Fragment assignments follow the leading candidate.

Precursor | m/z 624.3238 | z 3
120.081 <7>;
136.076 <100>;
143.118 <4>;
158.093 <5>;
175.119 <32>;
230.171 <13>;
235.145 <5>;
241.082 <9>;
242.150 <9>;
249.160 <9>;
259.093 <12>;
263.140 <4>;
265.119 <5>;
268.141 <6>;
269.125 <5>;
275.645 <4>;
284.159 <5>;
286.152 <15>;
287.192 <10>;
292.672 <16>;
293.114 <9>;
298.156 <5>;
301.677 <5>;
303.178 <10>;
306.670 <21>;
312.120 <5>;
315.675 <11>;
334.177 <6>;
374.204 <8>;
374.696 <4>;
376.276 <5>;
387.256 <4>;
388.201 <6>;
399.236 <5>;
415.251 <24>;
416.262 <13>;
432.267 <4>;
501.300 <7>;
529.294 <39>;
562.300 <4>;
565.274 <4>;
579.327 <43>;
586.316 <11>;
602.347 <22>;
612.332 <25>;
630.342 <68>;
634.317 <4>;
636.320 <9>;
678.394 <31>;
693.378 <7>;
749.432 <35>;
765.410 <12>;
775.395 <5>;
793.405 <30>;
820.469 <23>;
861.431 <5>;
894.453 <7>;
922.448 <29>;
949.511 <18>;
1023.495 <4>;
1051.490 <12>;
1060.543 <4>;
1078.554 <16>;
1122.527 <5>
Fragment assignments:
175.119  y1 +R
303.178  y2 +Q
416.262  y3 +I
579.327  y4 +Y
678.394  y5 +V
749.432  y6 +A
820.469  y7 +A
949.511  y8 +E
1078.554  y9 +E
287.192  b1 +(+229.16)-G
415.251  b2 +Q
529.294  b3 +N
630.342  b4 +T
793.405  b5 +Y
922.448  b6 +E
1051.490  b7 +E
1122.527  b8 +A
158.093  y1-NH3
286.152  y2-NH3
399.236  y3-NH3
562.300  y4-NH3
1060.543  y9-H2O
612.332  b4-H2O
775.395  b5-H2O
387.256  a2
501.300  a3
602.347  a4
765.410  a5
894.453  a6
1023.495  a7
235.145  VY-CO internal
241.082  EE-H2O internal
242.150  IQ internal
259.093  EE internal
263.140  VY internal
265.119  TY internal
293.114  YE internal
334.177  AVY internal
136.076  imm. Y
230.171  whole tag
Shortlist:
1) (+229.16)-GQNTYEEAAVYIQR (prob. 0.99)
Elemental formula: C79[13C]4H128N21[15N]O27 | Precursor error: +3.8 ppm | Backbone bonds with an ion: 13 of 13 | Protein: Guanine nucleotide-binding protein G(z) subunit alpha (Gnaz, O70443) | Residues: 293-306 | Precursor neutral mass: 1869.950 Da

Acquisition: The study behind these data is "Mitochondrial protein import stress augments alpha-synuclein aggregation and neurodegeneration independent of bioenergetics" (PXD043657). Species sampled: Mus musculus. Sample details: material: spinal cord, Triton X-100 insoluble fraction; extract: 0.5% Triton X-100 insoluble fraction. Digested with trypsin. Recorded on Orbitrap Fusion Lumos.